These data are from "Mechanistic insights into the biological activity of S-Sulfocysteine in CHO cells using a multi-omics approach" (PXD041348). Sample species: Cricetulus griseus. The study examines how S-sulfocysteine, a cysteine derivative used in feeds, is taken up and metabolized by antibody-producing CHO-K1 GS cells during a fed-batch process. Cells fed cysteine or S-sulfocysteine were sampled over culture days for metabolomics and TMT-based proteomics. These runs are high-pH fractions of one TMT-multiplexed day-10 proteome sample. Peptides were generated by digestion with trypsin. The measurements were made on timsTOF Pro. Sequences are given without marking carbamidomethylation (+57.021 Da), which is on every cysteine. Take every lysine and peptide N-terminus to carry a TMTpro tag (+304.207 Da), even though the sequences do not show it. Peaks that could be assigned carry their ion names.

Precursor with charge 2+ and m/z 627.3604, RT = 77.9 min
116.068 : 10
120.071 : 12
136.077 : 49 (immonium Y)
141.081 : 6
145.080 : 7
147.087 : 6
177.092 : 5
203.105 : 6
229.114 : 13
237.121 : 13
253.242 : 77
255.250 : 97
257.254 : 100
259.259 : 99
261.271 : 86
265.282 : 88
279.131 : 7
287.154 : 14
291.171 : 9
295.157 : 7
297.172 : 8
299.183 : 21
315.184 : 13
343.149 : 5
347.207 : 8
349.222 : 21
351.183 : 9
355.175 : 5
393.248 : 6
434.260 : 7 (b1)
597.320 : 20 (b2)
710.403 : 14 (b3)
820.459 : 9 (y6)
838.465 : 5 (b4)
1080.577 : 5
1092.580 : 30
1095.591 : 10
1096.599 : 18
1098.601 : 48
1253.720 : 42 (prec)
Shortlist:
- EYIQQLR [0.90]
Cleavages seen: 4 of 6
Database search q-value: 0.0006
Neutral mass: 1252.706 Da
Order taken from the database: Q5-R7